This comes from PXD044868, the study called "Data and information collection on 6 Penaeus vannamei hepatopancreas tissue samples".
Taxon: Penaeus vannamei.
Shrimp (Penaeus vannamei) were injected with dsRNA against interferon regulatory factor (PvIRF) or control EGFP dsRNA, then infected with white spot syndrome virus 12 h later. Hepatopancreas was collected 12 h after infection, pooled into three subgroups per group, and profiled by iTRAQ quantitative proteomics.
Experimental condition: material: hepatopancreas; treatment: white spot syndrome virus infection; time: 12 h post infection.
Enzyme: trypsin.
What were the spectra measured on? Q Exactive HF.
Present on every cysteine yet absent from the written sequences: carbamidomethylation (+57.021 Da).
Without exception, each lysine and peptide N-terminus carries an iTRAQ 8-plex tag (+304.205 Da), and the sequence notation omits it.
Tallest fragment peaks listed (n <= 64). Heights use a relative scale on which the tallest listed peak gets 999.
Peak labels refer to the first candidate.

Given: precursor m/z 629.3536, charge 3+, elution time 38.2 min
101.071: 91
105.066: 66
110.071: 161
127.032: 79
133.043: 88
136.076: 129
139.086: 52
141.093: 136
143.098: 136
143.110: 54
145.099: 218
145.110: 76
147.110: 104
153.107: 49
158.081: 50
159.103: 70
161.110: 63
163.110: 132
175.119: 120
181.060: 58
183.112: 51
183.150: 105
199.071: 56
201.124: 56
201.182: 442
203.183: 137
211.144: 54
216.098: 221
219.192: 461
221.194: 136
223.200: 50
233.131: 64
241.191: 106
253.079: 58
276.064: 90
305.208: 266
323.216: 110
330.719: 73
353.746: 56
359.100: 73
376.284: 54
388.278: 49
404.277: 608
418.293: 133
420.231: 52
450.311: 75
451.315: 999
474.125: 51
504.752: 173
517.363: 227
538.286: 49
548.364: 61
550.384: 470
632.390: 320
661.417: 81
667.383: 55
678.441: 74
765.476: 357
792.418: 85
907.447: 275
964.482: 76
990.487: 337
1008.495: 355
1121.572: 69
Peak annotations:
ion	m/z
y1 +K	451.315
y2 +V	550.384
y3 +Q	678.441
y4 +S	765.476
b1 +V	404.277
b2 +L	517.363
b3 +D	632.390
b4 +C	792.418
b5 +D	907.447
b6 +T	1008.495
b7 +I	1121.572
y3-NH3	661.417
b6-H2O	990.487
a1	376.284
internal-IS-H2O	183.112
internal-IS	201.124
internal-SQ	216.098
internal-DC	276.064
imm. Q	101.071
imm. C(cam)	133.043
Shortlist:
#1 VLDCDTISQVK [high]
Modified residues: only the fixed ones; Molecular formula: C67[13C]14H140N20[15N]2O26S; Theoretical neutral mass: 1885.0440 Da; Error: -2.7 ppm; Explained intensity: 51%; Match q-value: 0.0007; Protein: Putative plexin-A2 (C7M84_011408, A0A3R7M1H6); Precursor neutral mass: 1885.039 Da